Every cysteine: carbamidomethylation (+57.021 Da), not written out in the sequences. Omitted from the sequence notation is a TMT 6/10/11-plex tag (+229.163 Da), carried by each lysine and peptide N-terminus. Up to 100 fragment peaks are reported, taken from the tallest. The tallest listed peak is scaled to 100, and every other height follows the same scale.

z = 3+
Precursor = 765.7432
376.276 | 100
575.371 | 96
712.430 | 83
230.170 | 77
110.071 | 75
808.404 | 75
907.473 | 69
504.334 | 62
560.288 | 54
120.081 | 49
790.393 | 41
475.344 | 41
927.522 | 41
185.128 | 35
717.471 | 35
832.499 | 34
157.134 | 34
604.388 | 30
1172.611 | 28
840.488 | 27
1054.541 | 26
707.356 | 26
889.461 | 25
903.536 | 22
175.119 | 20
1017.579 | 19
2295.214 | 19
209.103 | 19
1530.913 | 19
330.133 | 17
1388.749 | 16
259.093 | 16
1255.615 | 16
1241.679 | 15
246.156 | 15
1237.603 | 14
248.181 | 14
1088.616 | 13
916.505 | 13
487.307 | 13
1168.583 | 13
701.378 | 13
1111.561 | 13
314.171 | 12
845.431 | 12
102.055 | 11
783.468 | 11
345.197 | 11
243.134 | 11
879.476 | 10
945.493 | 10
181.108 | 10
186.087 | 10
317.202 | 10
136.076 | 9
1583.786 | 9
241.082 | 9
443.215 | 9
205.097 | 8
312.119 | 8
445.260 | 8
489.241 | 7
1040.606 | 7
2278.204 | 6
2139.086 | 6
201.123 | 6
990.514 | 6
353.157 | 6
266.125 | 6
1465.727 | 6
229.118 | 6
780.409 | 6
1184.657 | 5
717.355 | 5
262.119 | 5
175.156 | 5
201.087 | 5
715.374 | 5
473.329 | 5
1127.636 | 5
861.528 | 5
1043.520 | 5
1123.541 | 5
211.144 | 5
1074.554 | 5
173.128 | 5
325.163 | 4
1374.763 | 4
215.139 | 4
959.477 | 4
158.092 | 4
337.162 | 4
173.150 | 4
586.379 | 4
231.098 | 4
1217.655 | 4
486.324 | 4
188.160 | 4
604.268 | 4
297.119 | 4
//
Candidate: SQDFTVFGGSLSGAHAQK
Reliability: very strong, 99%
Mods: only the fixed ones
Error: +0.7 ppm
Explained intensity: 64%
Cleavages seen: 17 of 17
From protein: Propionyl-CoA carboxylase beta chain, mitochondrial (PCCB, P05166)
Residues: 123-140
Observed mass: 2294.208 Da
Termini: one end was not made by the enzyme
Residues the ladder does not order: none
Fragment matches: imm H 110.07; imm F 120.08; int(TV-CO) 173.13; int(AH-CO) 181.11; int(TV) 201.12; int(FG) 205.10; int(AH) 209.10; tag ion 230.17; int(FGG) 262.12; int(GAH) 266.13; b1 317.20; int(HAQ) 337.16; int(SGAH) 353.16; y1 376.28; b2 445.26; y2-H2O 486.32; y2-NH3 487.31; y2 504.33; b3 560.29; y3 575.37; b4 707.36; y4 712.43; a5 780.41; y5 783.47; b5-H2O 790.39; b5 808.40; y6 840.49; a6 879.48; b6-H2O 889.46; b6 907.47; y7 927.52; y8 1040.61; b7 1054.54; b8 1111.56; y9 1127.64; b9 1168.58; y10 1184.66; b10-H2O 1237.60; y11 1241.68; b10 1255.62; y12 1388.75; b14 1583.79; parent 2295.21

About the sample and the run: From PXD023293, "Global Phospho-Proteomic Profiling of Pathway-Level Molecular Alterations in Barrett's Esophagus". This sample is of Homo sapiens origin. For digestion, trypsin was used. Tandem mass spectra were obtained on Q Exactive HF-X. Note that fragments of known charge are reported as if singly charged.